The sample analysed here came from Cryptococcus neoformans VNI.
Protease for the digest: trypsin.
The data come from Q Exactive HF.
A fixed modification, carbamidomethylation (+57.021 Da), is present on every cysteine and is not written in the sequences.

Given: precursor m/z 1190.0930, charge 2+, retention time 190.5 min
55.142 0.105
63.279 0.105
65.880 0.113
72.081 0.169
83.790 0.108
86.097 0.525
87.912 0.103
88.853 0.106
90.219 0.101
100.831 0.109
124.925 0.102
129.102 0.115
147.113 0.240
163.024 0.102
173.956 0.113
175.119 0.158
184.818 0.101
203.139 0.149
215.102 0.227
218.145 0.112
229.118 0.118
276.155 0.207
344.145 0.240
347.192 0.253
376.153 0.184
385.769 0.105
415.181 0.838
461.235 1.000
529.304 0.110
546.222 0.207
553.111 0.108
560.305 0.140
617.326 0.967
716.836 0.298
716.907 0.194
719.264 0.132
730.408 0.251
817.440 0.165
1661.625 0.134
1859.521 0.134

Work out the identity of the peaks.
y1 +K	147.113
y2 +E	276.155
y3 +A	347.192
y4 +N	461.235
y5 +V	560.305
y6 +G	617.326
y7 +L	730.408
y8 +S	817.440
b2 +DV	215.102
b3 +E	344.145
b4 +A	415.181
b5 +M	546.222
y1-H2O	129.102
int. VE	229.118
imm(V)	72.081
imm(L/I)	86.097

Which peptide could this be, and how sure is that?
- DVEAMGDFLLEQLTSLGVNAEK (prob. 99%)

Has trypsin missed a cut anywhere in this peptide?
Missed sites: 0.